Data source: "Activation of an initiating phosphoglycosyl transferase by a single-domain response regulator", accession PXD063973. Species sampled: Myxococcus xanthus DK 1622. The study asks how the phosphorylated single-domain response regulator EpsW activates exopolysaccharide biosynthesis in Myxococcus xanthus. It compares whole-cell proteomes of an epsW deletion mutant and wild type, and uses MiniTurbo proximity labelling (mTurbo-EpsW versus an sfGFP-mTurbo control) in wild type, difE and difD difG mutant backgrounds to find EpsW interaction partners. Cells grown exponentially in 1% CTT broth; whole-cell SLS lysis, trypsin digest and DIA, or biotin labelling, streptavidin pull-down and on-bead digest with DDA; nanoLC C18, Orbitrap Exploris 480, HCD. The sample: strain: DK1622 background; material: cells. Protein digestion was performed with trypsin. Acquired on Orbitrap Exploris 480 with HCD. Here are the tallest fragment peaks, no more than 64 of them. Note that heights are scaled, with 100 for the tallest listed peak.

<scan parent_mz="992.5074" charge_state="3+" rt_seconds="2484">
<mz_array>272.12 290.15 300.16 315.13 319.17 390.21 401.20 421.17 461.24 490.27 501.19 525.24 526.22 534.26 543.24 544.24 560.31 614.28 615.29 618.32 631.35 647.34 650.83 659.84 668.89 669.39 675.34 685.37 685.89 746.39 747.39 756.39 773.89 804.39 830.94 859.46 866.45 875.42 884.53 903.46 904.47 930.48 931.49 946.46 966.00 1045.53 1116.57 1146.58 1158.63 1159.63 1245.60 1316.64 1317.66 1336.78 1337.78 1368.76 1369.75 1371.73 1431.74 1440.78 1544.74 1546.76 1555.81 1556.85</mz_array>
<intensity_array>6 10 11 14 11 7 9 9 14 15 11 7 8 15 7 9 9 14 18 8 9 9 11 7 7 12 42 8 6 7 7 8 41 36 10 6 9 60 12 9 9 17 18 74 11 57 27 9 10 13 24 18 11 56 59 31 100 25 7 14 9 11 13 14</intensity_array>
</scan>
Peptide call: VGDQDKLFGSVTALDIAEAVAAEGQSIDR (prob. 0.99)
Error: +4.0 ppm
Explained intensity: 48%
Bond coverage: 18 of 28
From protein: Large ribosomal subunit protein bL9 (rplI, Q1D289)
Protein's organism: Myxococcus xanthus
Stretches of unproven order: V1-D3, Q4-L7, G9-V11, T12-A13, S26-I27, D28-R29
Peak annotations: 946.46 = y9; 875.42 = y8; 1045.53 = y10; 675.34 = y6; 773.89 = b15++; 804.39 = y7; 1116.57 = y11; 1245.60 = y12; 1316.64 = y13; 930.48 = b18++; 490.27 = y4; 315.13 = EGQ internal; 650.83 = b13-H2O++; 1546.76 = b15; 966.00 = b19++; 300.16 = ALD internal; 290.15 = y2; 1146.58 = b11; 904.47 = b8 13C; 1544.74 = y15; 903.46 = b8; 401.20 = TALD internal; 618.32 = y5; 756.39 = b7; 1431.74 = b14; 659.84 = b13++; 272.12 = b3